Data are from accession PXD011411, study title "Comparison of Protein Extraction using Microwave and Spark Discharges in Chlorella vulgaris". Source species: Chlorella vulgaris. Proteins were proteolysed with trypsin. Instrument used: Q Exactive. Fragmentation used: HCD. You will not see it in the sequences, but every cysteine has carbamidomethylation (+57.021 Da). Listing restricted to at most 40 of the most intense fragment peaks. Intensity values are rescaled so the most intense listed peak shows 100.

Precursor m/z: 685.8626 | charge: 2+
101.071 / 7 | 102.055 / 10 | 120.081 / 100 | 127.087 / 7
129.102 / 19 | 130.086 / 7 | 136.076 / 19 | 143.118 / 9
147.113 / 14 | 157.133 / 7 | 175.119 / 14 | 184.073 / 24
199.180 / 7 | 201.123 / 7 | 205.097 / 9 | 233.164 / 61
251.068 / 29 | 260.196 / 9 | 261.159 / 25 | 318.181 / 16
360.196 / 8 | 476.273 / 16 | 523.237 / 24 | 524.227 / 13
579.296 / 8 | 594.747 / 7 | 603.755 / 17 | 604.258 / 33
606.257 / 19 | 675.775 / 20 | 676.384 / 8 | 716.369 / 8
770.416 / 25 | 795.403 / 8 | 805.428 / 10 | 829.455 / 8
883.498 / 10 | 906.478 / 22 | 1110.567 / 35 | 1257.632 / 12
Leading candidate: IFGFTESISELK, confident
Mods: none
Chemical formula: C64H99N13O20
Monoisotopic mass: 1369.7129 Da
Mass error: -1.7 ppm
Intensity explained: 53%
Bond coverage: 9 of 11
Source protein: phosphoglucomutase (alpha-D-glucose-1,6-bisphosphate-dependent) (D9Q98_001983, A0A9D4TVC9)
Location: 207-218
Species: Chlorella vulgaris
Observed mass: 1369.711 Da
Annotated peaks: 147.113 [y1] | 260.196 [y2] | 476.273 [y4] | 676.384 [y6] | 805.428 [y7] | 906.478 [y8] | 1110.567 [y10] | 1257.632 [y11] | 261.159 [b2] | 318.181 [b3] | 129.102 [y1-H2O] | 130.086 [y1-NH3] | 233.164 [a2] | 201.123 [int. SI] | 205.097 [int. FG] | 102.055 [immonium E] | 120.081 [immonium F]